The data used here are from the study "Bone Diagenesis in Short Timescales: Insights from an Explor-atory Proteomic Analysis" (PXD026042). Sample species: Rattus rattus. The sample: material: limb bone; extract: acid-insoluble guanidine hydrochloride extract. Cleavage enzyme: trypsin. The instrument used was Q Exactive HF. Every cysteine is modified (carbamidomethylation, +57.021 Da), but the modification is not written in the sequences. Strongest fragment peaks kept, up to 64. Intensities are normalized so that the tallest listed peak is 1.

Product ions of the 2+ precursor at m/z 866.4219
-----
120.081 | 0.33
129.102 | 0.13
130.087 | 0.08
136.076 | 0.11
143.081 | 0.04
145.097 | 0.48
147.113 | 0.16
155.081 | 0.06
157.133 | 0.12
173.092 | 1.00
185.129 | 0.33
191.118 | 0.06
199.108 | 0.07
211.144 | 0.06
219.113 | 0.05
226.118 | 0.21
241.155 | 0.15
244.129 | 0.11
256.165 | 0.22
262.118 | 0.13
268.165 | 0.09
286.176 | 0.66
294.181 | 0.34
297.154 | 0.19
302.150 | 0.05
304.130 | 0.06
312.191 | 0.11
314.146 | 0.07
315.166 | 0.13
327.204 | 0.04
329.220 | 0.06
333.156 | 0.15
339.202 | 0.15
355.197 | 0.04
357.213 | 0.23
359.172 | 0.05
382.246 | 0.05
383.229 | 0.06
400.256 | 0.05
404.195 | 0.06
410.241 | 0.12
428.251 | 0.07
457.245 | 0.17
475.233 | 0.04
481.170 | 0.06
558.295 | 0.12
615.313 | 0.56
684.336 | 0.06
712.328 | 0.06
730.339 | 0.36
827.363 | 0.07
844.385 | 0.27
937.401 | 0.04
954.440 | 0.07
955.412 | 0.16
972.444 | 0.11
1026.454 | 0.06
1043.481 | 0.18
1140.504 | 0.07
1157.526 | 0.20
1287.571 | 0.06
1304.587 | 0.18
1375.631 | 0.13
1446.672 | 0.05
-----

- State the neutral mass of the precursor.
  Taking the proton mass 1.00728 off the m/z and then multiplying by 2 gives 1730.829 Da.

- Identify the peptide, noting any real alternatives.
  1) TALAAFNAQNN[Deamidated]GTYFK, probability 98%

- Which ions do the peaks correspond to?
  y1 (147.113), y2 (294.181), y3 (457.245), y4 (558.295), y5 (615.313), y6 (730.339), y7 (844.385), y8 (972.444), y9 (1043.481), y10 (1157.526), y11 (1304.587), y12 (1375.631), y13 (1446.672), b2 (173.092), b3 (286.176), b4 (357.213), b5 (428.251), y1-H2O (129.102), y1-NH3 (130.087), y6-H2O (712.328), y7-NH3 (827.363), y8-H2O (954.440), y8-NH3 (955.412), y9-NH3 (1026.454), y10-NH3 (1140.504), y11-NH3 (1287.571), b2-H2O (155.081), b3-H2O (268.165), b4-H2O (339.202), b5-H2O (410.241), a2 (145.097), a4 (329.220), a5 (400.256), AA internal (143.081), AL-CO internal (157.133), AL internal (185.129), AF-CO internal (191.118), AF internal (219.113), ALA internal (256.165), FN internal (262.118), NAQ internal (314.146), ALAA internal (327.204), AFN internal (333.156), AAFN internal (404.195), immonium F (120.081), immonium Y (136.076)

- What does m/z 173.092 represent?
  That peak, m/z 173.092, is b2: the first 2 residues (TA), charge 1+.

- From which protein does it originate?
  Alpha-2-HS-glycoprotein (Ahsg, P24090, Rattus norvegicus), residues 166 to 181.

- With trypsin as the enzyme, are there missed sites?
  None were missed.

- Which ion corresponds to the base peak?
  The peak at m/z 173.092 is assigned to b2, which represents the first 2 residues (TA), charge 1+.